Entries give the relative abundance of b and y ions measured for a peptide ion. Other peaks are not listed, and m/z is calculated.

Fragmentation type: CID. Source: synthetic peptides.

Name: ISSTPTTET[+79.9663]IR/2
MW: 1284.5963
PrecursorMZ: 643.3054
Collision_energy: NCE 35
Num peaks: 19
201.123 14 b2
288.155 7 b3
350.157 1 y5 2+
389.203 23 b4
400.681 8 y6 2+
449.208 45 y7 2+
469.217 6 y3
486.256 6 b5
543.247 16 y9 2+
587.304 20 b6
598.260 10 y4
688.351 2 b7
699.307 1 y5
800.355 18 y6
897.408 100 y7
998.455 12 y8
1085.487 20 y9
1111.492 3 b10
1172.520 6 y10

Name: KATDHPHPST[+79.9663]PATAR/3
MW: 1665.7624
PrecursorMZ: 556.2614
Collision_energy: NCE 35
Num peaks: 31
175.119 2 y1
246.156 1 y2
258.150 1 y5 2+
301.187 1 b3
325.666 1 b6 2+
347.204 3 y3
348.657 2 y6 2+
392.173 1 y7 2+
394.196 29 b7 2+
416.214 40 b4
418.241 3 y4
440.700 58 y8 2+
442.722 13 b8 2+
486.238 3 b9 2+
509.229 9 y9 2+
515.294 100 y5
557.756 2 y10 2+
626.285 36 y11 2+
650.326 3 b6
660.790 5 b12 2+
683.799 6 y12 2+
696.308 2 y6
711.314 5 b13 2+
734.322 9 y13 2+
746.833 6 b14 2+
769.841 16 y14 2+
783.340 5 y7
787.385 35 b7
880.392 20 y8
1017.451 6 y9
1114.504 1 y10

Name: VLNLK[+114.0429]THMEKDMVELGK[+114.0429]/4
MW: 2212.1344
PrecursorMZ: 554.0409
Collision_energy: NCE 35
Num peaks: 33
213.160 6 b2
261.156 4 y1
318.177 6 y2
327.203 2 b3
431.261 4 y3
431.877 1 y10 3+
440.287 2 b4
475.250 1 b11 3+
511.246 4 y12 3+
517.271 2 y8 2+
518.930 2 b12 3+
526.289 65 b8 2+
560.304 1 y4
590.811 2 b9 2+
591.959 5 y13 3+
594.967 7 b14 3+
629.654 29 y14 3+
632.662 11 b15 3+
647.312 1 y10 2+
651.669 5 b16 3+
654.858 1 b10 2+
659.372 1 y5
667.668 100 y15 3+
682.425 3 b5
705.363 9 y16 3+
712.372 2 b11 2+
715.842 2 y11 2+
766.366 3 y12 2+
777.892 2 b12 2+
827.426 3 b13 2+
887.435 3 y13 2+
891.948 5 b14 2+
943.977 3 y14 2+

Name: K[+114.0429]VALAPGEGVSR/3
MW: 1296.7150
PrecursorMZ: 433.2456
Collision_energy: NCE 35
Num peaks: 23
175.119 1 y1
262.151 5 y2
274.145 1 y5 2+
299.190 2 b5 2+
342.214 7 b2
347.716 4 b6 2+
351.182 100 y7 2+
361.219 4 y3
376.227 5 b7 2+
386.701 5 y8 2+
413.251 4 b3
418.241 23 y4
440.748 3 b8 2+
469.259 4 b9 2+
478.762 2 y10 2+
518.793 3 b10 2+
526.335 5 b4
547.283 4 y5
562.309 2 b11 2+
597.372 48 b5
604.305 6 y6
701.358 4 y7
751.446 2 b7